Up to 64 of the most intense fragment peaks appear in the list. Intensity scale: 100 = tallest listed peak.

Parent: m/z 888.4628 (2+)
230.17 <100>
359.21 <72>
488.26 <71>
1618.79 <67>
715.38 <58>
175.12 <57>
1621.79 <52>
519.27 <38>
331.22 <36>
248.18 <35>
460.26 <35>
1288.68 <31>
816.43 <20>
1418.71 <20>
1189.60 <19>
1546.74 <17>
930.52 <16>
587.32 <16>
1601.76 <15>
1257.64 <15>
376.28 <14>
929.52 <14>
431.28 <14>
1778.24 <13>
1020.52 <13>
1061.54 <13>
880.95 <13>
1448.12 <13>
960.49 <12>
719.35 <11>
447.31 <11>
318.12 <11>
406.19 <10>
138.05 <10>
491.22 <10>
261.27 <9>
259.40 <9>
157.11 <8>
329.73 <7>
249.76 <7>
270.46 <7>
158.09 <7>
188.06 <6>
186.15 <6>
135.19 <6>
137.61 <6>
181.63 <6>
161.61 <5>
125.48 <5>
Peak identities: y1-H2O (157.11), y1-NH3 (158.09), y1 (175.12), cleaved tag (230.17), y2-NH3 (318.12), a1 (331.22), b1 (359.21), y3 (406.19), a2 (460.26), b2 (488.26), y4 (519.27), b3 (587.32), b4 (715.38), y6 (719.35), b5 (816.43), b6 (929.52), b6 M+1 (930.52), y8 (960.49), y9 (1061.54), y10 (1189.60), b9 (1257.64)
Best candidate: (tmt)-EEVQTLQAELAC(cam)R
Confidence: high
Mods: a TMT 6/10/11-plex tag on the N-terminus and carbamidomethylation on C12
Precursor error: +1.4 ppm
Explained intensity: 60%
Cleavages seen: 10 of 12
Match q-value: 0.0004
Organism: Homo sapiens

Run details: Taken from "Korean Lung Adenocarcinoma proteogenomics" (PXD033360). The specimen is from Homo sapiens. Sample details: material: lung tissue; clinical group: never-smoker lung adenocarcinoma without EGFR or ALK alteration; extract: tryptic peptides, high-pH reversed-phase fraction, global proteome; fraction: 16. Digestion enzyme: trypsin. Acquisition: HCD on Q Exactive.